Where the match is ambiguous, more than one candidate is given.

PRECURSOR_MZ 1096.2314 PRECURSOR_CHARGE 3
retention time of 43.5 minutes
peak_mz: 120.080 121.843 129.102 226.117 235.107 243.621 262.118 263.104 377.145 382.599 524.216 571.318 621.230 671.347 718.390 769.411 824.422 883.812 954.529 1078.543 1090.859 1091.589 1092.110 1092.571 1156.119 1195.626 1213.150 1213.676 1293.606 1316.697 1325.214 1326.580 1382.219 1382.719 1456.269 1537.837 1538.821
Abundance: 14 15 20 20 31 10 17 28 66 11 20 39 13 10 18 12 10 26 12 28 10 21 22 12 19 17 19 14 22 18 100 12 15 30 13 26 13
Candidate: DFNFNPQLEGFAIKQPVFSFNKFPNVNK
ID confidence: high
Elemental formula: C156H224N38O41
Monoisotopic mass: 3285.6611 Da
Intensity explained: 68%
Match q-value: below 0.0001
Order not fixed by the main ion series: D1-F2, P6-L8, G10-Q15, P16-V17, F18-K22, P24-K28
Fragment ions:
y23^2+	1325.214
b3	377.145
y5	571.318
a2	235.107
y24^2+ isotope	1382.719
b2	263.104
y13	1537.837
y19^2+	1091.589
b4	524.216
int PQ	226.117
y1-H2O	129.102
y20^2+	1156.119
y23-NH3^2+	1316.697
y6	718.390
int FN	262.118
y24^2+	1382.219
imm F	120.080
b5-NH3	621.230
y13^2+	769.411
y11^2+	671.347
y14-H2O^2+	824.422

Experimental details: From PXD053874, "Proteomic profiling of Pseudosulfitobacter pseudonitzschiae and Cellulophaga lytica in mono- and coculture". Species listed for the study: Cellulophaga lytica and Pseudosulfitobacter pseudonitzschiae. Experimental condition: material: cells from agar colonies; medium: RMAR agar (1.2% agar). The digestion used trypsin. MS/MS on Orbitrap Exploris 480, fragmentation by HCD.